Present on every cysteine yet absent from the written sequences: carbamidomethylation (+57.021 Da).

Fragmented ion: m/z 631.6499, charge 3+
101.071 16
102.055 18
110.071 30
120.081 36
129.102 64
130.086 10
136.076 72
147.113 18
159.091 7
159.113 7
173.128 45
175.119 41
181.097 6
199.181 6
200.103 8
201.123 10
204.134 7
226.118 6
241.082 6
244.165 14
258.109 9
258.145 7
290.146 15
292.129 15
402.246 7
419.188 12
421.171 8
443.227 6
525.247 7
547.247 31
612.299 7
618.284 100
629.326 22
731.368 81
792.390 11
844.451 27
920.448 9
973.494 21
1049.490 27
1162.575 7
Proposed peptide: DKAQSVYQELLAQEDR (very high, 98%)
Molecular formula: C80H129N23O30; Monoisotopic mass: 1891.9276 Da; Share of listed intensity explained: 67%; Bond coverage: 11 of 15
What each peak is:
101.071	immonium Q
102.055	immonium E
136.076	immonium Y
175.119	y1
200.103	internal-AQ
226.118	b2-H2O
258.109	internal-QE
290.146	y2
292.129	internal-YQ
419.188	y3
421.171	internal-YQE
443.227	b4
525.247	b9++
547.247	y4
612.299	b6-NH3
618.284	y5
629.326	b6
731.368	y6
792.390	b7
844.451	y7
920.448	b8
973.494	y8
1049.490	b9
1162.575	b10

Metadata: Protease: trypsin. Acquisition instrument: Q Exactive HF-X.